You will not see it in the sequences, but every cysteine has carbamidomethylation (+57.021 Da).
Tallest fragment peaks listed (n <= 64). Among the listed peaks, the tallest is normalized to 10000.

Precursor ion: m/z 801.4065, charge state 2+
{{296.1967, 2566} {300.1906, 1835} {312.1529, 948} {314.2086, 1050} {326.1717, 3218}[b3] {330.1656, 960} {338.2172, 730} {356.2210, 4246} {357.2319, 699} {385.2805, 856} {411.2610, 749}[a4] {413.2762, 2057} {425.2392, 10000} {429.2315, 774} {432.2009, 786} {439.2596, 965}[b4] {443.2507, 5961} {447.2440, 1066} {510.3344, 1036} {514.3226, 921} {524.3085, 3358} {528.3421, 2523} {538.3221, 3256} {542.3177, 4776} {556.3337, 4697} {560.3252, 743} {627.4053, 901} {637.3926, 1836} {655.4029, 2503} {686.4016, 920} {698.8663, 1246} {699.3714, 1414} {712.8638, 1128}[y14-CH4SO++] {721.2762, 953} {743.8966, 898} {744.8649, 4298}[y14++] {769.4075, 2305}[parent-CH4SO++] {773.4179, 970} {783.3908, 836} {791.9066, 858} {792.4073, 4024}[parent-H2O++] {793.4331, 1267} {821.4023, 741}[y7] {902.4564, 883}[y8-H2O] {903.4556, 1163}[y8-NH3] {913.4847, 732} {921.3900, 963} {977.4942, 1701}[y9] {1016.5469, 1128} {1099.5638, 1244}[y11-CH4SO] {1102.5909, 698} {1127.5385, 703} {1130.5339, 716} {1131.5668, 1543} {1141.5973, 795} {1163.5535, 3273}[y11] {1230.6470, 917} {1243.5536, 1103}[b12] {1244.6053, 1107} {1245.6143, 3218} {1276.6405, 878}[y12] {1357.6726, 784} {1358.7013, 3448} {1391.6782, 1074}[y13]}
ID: LPDLGEGVM(ox)EGELVK
Estimated confidence: confident
Chemical formula: C69H116N16O25S | Calculated mass: 1600.8018 Da | Error: -2.1 ppm | Explained intensity: 25% | Backbone bonds with an ion: 7 of 14 | Measured neutral mass: 1600.798 Da

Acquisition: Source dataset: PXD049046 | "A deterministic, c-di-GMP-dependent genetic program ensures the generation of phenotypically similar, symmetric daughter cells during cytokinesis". The origin of the sample is Myxococcus xanthus. The digestion used trypsin. Fragment spectra were generated by HCD and measured on Orbitrap Exploris 480.